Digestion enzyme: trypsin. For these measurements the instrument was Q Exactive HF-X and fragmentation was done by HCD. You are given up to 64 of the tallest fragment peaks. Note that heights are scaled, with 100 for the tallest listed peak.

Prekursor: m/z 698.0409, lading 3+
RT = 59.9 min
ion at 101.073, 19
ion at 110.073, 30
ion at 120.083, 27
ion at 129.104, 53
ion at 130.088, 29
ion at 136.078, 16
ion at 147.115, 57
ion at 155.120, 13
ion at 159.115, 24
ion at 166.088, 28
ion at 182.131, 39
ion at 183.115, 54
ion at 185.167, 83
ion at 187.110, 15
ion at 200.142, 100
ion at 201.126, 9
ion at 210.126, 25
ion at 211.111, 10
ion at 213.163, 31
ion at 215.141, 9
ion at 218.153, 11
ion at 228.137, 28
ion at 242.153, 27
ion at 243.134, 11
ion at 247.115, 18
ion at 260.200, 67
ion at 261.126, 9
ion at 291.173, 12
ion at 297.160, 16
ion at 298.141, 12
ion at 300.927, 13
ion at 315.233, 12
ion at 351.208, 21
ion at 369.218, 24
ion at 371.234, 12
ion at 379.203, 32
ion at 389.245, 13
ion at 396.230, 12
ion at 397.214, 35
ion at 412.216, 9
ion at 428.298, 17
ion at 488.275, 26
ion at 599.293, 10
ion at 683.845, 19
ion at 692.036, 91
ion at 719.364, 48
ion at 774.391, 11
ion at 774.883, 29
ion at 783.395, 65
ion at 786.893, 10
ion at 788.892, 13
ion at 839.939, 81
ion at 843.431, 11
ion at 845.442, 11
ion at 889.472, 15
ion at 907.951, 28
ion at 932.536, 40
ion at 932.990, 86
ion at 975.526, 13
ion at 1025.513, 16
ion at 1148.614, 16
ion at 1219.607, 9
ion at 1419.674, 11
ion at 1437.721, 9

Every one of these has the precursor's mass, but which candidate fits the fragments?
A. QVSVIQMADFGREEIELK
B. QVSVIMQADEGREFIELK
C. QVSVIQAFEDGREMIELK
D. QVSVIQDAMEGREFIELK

Pick C, QVSVIQAFEDGREMIELK. Matched b and y fragment ions: 10 for A, 8 for B, 13 for C and 10 for D.

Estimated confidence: 99%
Ions assigned:
101.073: a1
120.083: imm. F
129.104: y1-H2O
130.088: y1-NH3
147.115: y1
159.115: internal VS-CO
185.167: internal VI-CO
187.110: internal VS
200.142: a2
210.126: b2-H2O
211.111: b2-NH3
213.163: internal VI
228.137: b2
242.153: internal IQ
260.200: y2
297.160: b3-H2O
298.141: b3-NH3
371.234: y3-H2O
389.245: y3
396.230: b4-H2O
397.214: b4-NH3
488.275: y8++
683.845: y11++
692.036: precursor-H2O+++
719.364: y12++
774.391: y13-H2O++
774.883: y13-NH3++
783.395: y13++
786.893: b14-H2O++
839.939: y14++
843.431: b15-H2O++
889.472: y15++
907.951: b16-H2O++
932.990: y16++
1219.607: y10
1437.721: y12